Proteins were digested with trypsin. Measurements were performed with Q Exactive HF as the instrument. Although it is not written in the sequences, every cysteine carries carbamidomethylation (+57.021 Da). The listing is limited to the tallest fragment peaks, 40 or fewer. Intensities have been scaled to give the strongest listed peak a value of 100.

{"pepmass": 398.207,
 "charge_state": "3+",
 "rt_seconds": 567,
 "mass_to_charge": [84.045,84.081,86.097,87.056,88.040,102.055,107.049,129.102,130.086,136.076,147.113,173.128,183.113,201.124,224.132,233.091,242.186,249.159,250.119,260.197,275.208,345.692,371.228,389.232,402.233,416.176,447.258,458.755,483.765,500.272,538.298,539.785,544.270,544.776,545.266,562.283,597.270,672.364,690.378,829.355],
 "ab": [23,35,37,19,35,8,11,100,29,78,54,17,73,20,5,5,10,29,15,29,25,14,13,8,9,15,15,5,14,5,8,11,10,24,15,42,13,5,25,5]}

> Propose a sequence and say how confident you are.
* NYRQNQELK, very high, 99%

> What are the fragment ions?
147.113 is y(1), 260.197 is y(2), 539.785 is y(8)^2, 129.102 is y(1)-H2O, 130.086 is y(1)-NH3, 242.186 is y(2)-H2O, 371.228 is y(3)-H2O, 500.272 is y(4)-NH3, 87.056 is a(1), 250.119 is a(2), 84.045 is imm E-H2O, 84.081 is imm K-NH3, 86.097 is imm L/I, 102.055 is imm E, 136.076 is imm Y